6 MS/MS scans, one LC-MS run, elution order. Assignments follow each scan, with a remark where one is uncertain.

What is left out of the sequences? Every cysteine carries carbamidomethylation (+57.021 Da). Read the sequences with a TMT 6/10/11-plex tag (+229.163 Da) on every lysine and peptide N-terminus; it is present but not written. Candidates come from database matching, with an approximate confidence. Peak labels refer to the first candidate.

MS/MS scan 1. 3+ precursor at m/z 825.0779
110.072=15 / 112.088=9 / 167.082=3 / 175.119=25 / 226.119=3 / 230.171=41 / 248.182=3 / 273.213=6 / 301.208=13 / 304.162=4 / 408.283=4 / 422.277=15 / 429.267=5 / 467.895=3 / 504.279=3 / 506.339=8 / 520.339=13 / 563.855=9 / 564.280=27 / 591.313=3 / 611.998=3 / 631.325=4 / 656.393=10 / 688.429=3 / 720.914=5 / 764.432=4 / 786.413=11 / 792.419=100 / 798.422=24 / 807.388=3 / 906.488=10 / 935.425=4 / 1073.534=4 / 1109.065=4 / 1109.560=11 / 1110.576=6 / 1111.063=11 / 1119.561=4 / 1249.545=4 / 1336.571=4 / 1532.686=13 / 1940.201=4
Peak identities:
- 175.119: y1
- 304.162: y2
- 564.280: y4
- 301.208: b1
- 429.267: b2
- 422.277: b4^2
- 520.339: b6^2
- 563.855: b7^2
- 656.393: b9^2
- 720.914: b10^2
- 764.432: b11^2
- 935.425: y8-H3PO4
- 1249.545: y11-H3PO4
- 1336.571: y12-H3PO4
- 906.488: b14-H3PO4^2
- 273.213: a1
- 792.419: parent-H3PO4^3
- 112.088: Imm-R-NH3
- 230.171: whole tag
Matches:
1. AQGKPVSGQESSQS[+79.9663]PYER [0.90]
2. AQGKPVSGQESS[+79.9663]QSPYER [0.05]
Too few site-determining ions to place the modification firmly.

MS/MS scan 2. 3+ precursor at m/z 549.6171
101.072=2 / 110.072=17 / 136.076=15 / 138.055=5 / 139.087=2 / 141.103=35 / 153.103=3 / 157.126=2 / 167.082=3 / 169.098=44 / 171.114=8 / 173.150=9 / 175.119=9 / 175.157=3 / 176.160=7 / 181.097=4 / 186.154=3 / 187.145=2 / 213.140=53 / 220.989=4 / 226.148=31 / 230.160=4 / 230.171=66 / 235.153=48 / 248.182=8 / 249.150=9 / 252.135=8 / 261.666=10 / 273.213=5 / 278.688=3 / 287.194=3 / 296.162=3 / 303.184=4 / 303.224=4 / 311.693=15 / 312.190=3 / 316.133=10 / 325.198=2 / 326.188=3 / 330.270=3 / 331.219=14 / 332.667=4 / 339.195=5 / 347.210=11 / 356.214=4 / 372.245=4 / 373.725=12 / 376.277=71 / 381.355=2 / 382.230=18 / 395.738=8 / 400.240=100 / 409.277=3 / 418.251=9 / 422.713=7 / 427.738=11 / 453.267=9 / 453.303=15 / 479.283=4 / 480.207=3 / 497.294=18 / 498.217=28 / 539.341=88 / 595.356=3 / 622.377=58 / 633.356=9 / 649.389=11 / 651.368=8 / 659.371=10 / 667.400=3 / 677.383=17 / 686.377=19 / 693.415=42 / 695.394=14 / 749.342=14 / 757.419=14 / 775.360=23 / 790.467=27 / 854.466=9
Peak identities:
- 376.277: y1
- 539.341: y2
- 686.377: y3
- 757.419: y4
- 854.466: y5
- 427.738: y5^2
- 331.219: b1
- 498.217: b2
- 622.377: y3-CH4SO
- 693.415: y4-CH4SO
- 790.467: y5-CH4SO
- 395.738: y5-CH4SO^2
- 400.240: b2-H3PO4
- 480.207: b2-H2O
- 497.294: b3-H3PO4
- 695.394: b5-H3PO4
- 775.360: b5-H2O
- 303.224: a1
- 296.162: PPT internal
- 316.133: PAM[+15.9949] internal
- 136.076: Imm-Y
- 230.171: whole tag
Matches:
1. TS[+79.9663]PPTPAM[+15.9949]YK [0.99]

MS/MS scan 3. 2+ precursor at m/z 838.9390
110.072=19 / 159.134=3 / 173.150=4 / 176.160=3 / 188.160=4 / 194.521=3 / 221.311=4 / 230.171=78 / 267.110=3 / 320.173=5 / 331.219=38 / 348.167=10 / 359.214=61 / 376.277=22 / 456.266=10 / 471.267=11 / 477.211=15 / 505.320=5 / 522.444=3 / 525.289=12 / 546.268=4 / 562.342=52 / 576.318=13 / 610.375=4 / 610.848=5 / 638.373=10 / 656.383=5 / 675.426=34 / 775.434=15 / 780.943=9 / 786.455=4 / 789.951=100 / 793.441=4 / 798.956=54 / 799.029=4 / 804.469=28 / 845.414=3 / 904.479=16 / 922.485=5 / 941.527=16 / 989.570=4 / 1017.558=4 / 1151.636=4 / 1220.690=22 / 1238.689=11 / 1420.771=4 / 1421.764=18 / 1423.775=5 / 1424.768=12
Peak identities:
- 376.277: y1
- 505.320: y2
- 562.342: y3
- 675.426: y4
- 804.469: y5
- 941.527: y6
- 471.267: y6^2
- 359.214: b1
- 456.266: b2
- 786.455: y5-H2O
- 1220.690: y9-H3PO4
- 610.848: y9-H3PO4^2
- 525.289: b3-H3PO4
- 638.373: b4-H3PO4
- 775.434: b5-H3PO4
- 904.479: b6-H3PO4
- 1017.558: b7-H3PO4
- 331.219: a1
- 789.951: parent-H3PO4^2
- 267.110: HE internal
- 110.072: Imm-H
- 230.171: whole tag
Matches:
1. EPS[+79.9663]LHEIGEK [0.99]

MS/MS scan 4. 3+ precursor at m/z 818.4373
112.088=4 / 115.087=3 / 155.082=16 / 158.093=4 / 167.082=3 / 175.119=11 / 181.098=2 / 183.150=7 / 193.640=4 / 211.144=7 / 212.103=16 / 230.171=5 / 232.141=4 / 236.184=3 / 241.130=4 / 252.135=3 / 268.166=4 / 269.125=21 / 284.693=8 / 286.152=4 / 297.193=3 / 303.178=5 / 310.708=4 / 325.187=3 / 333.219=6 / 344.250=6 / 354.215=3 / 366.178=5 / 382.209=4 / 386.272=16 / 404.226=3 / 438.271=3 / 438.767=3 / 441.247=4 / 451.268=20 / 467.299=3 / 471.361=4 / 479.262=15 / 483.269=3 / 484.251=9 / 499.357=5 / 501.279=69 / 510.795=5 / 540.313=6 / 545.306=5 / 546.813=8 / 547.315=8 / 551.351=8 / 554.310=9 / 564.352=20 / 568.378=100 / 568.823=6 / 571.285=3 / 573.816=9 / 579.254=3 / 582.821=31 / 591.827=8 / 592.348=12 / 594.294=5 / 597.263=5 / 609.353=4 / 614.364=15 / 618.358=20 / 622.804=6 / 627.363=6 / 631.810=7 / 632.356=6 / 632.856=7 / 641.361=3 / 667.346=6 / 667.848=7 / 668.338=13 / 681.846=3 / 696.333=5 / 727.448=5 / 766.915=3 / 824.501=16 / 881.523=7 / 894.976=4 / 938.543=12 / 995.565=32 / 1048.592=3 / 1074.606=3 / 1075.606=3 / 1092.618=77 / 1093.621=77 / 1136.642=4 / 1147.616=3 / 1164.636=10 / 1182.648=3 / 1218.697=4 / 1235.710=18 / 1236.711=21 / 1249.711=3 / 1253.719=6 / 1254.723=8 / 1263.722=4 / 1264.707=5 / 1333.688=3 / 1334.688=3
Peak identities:
- 175.119: y1
- 232.141: y2
- 303.178: y3
- 404.226: y4
- 501.279: y5
- 614.364: y6
- 727.448: y7
- 824.501: y8
- 881.523: y9
- 938.543: y10
- 995.565: y11
- 1092.618: y12
- 546.813: y12^2
- 386.272: b1
- 193.640: b1^2
- 499.357: b2
- 382.209: b4^2
- 631.810: b11^2
- 158.093: y1-NH3
- 286.152: y3-NH3
- 483.269: y5-H2O
- 484.251: y5-NH3
- 1074.606: y12-H2O
- 568.378: b3-H3PO4
- 284.693: b3-H3PO4^2
- 333.219: b4-H3PO4^2
- 438.767: b7-H3PO4^2
- 510.795: b9-H3PO4^2
- 554.310: b10-H3PO4^2
- 594.294: b10-H2O^2
- 1164.636: b11-H3PO4
- 582.821: b11-H3PO4^2
- 622.804: b11-H2O^2
- 632.356: b12-H3PO4^2
- 471.361: a2
- 155.082: PG internal
- 183.150: PL-CO internal
- 211.144: PL internal
- 212.103: PGG internal
- 252.135: PPG internal
- 268.166: GPL internal
- 269.125: PGGG internal
- 325.187: GGPL internal
- 366.178: PGGGP internal
- 479.262: PGGGPL internal
- 112.088: Imm-R-NH3
- 230.171: whole tag
- 547.315: y12^2 iso1
- 632.856: b12-H3PO4^2 iso1
- 1075.606: y12-H2O iso1
- 1093.621: y12 iso1
Matches:
1. RLS[+79.9663]PPGGSGSGVPGGGPLLPTAGR [0.99]

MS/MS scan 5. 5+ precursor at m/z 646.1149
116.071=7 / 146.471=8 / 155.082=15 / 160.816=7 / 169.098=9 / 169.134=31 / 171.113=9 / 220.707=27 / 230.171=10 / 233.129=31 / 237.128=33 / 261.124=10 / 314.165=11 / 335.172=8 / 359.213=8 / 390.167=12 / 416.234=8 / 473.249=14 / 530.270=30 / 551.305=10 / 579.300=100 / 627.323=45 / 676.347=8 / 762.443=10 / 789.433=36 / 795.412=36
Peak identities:
- 473.249: y5
- 237.128: y5^2
- 530.270: y6
- 627.323: y7
- 314.165: y7^2
- 795.412: y9
- 359.213: b1
- 416.234: b2
- 579.300: b3
- 676.347: b4
- 789.433: b5
- 551.305: a3
- 155.082: PG internal
- 169.098: PA internal
- 233.129: YP-CO internal
- 261.124: YP internal
- 390.167: PYE internal
- 230.171: whole tag
Matches:
1. EGYPLPYEPPATDGSPGPT[+79.9663]PVPAPGPGSGR [0.35]
2. EGYPLPYEPPATDGS[+79.9663]PGPTPVPAPGPGSGR [0.30]
3. EGYPLPY[+79.9663]EPPATDGSPGPTPVPAPGPGSGR [0.20]
4. other [0.15]
Too few site-determining ions to place the modification firmly.

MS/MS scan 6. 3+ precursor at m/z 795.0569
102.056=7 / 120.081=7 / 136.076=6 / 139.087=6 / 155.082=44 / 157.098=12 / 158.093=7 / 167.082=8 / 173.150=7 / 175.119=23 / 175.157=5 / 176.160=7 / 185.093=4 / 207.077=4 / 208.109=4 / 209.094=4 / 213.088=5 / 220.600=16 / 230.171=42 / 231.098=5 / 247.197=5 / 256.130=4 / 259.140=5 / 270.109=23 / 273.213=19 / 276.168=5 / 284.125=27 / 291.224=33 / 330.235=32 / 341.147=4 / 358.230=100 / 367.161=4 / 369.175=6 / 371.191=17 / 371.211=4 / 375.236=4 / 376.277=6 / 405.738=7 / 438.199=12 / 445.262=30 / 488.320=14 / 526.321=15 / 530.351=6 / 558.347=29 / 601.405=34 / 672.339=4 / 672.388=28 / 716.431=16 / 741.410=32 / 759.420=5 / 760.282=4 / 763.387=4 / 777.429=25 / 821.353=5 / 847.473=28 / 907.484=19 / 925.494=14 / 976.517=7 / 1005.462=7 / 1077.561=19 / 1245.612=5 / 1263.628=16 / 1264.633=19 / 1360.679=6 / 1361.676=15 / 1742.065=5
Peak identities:
- 175.119: y1
- 276.168: y2
- 375.236: y3
- 488.320: y4
- 601.405: y5
- 716.431: y6
- 847.473: y7
- 976.517: y8
- 1077.561: y9
- 1263.628: y11
- 1360.679: y12
- 358.230: b1
- 445.262: b2
- 558.347: b3
- 672.388: b4
- 759.420: b5
- 158.093: y1-NH3
- 259.140: y2-NH3
- 1245.612: y11-H2O
- 741.410: b5-H2O
- 925.494: b7-H3PO4
- 1005.462: b7-H2O
- 330.235: a1
- 530.351: a3
- 155.082: PG internal
- 157.098: SP-CO internal
- 167.082: SP-H2O internal
- 185.093: SP internal
- 213.088: ET-H2O internal
- 231.098: ET internal
- 284.125: PGE internal
- 102.056: Imm-E
- 230.171: whole tag
- 1264.633: y11 iso1
Matches:
1. QSLNSPS[+79.9663]PGETEMDLLVTR [0.55]
2. QSLNS[+79.9663]PSPGETEMDLLVTR [0.45]
Too few site-determining ions to place the modification firmly.

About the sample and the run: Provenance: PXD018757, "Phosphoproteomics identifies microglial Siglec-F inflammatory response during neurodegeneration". organism=Mus musculus. Urea lysis, trypsin digestion, TMT 6/10-plex labelling, pTyr IP plus IMAC, pSer/pThr motif IP, high-pH fractionation, Fe-NTA; nanoLC-MS/MS on Q Exactive Plus/HF-X Orbitrap, HCD. Recorded for this sample: method: TMT labelled, phosphopeptide enrichment, LC-MS/MS. Protease used: trypsin. Fragmented using HCD.